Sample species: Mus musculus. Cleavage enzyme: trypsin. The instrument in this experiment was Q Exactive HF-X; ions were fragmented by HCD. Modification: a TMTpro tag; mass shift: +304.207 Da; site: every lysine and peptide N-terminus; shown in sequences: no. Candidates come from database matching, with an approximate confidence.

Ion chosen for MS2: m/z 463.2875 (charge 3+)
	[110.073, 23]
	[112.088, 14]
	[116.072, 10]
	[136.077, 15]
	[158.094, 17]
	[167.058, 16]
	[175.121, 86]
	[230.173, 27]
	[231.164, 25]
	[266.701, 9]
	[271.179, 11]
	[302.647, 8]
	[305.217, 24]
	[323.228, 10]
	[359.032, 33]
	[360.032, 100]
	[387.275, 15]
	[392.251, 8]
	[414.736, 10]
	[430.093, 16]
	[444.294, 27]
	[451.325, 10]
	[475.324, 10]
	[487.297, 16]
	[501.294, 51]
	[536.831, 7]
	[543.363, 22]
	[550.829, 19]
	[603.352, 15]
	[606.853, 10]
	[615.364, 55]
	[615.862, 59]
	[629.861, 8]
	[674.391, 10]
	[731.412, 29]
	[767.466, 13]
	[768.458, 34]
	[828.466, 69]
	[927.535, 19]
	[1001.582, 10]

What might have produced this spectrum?
RVPGASEVIR, 99%

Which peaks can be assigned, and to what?
y1 175.121; y3 387.275; y5 603.352; y6 674.391; y7 731.412; y8 828.466; y8++ 414.736; y9 927.535; b1++ 231.164; b7 1001.582; b7++ 501.294; b8++ 550.829; y1-NH3 158.094; y2-NH3 271.179; b2-NH3 543.363; Imm-R-NH3 112.088; intact tag 305.217

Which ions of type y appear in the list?
y1, y3, y5, y6, y7, y8 and y9.